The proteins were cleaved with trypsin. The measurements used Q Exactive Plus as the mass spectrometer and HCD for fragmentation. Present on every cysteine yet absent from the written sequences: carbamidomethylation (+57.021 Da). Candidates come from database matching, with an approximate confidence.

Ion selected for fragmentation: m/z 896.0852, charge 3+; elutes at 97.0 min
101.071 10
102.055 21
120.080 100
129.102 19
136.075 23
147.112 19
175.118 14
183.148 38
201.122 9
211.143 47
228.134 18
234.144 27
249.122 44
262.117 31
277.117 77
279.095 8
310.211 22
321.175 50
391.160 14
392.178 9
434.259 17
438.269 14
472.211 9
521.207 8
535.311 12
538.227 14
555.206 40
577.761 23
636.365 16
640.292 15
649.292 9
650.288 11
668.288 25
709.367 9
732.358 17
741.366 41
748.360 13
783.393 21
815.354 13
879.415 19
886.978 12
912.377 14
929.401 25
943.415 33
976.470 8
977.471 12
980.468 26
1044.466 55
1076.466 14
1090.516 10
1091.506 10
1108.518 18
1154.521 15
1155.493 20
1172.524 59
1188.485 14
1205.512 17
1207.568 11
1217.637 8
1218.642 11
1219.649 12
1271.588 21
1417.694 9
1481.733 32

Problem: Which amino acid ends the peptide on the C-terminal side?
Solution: Lysine (K).

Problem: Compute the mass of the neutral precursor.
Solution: Result 2685.234 Da; calc: (m/z − 1.00728) × 3.

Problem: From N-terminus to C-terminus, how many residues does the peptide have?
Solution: It contains 22 residues.

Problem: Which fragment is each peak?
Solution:
147.112,y1 +K
234.144,y2 +S
321.175,y3 +S
434.259,y4 +L
535.311,y5 +T
783.393,y7 +M[Oxidation]T
943.415,y8 +C
472.211,y8²⁺
1044.466,y9 +T
1172.524,y10 +Q
1271.588,y11 +V
1481.733,y13 +PL
741.366,y13²⁺
879.415,y15²⁺ +FE
277.117,b2 +FE
555.206,b4 +YD
668.288,b5 +I
815.354,b6 +F
929.401,b7 +N
1076.466,b8 +F
1205.512,b9 +E
129.102,y1-H2O
980.468,y9-CH4SO
1108.518,y10-CH4SO
1154.521,y10-H2O
1155.493,y10-NH3
577.761,y10-H2O²⁺
709.367,y13-CH4SO²⁺
732.358,y13-H2O²⁺
650.288,b5-H2O
912.377,b7-NH3
1188.485,b9-NH3
249.122,a2
640.292,a5
183.148,internal PL-CO
201.122,internal LS
211.143,internal PL
228.134,internal VQ
262.117,internal FN
279.095,internal YD
310.211,internal PLV
391.160,internal NFE
392.178,internal YDI
438.269,internal PLVQ
538.227,internal FNFE
101.071,imm(Q)
102.055,imm(E)
120.080,imm(F)
136.075,imm(Y)

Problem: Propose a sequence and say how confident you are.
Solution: FEYDIFNFEPLVQTCM[Oxidation]TTLSSK 0.99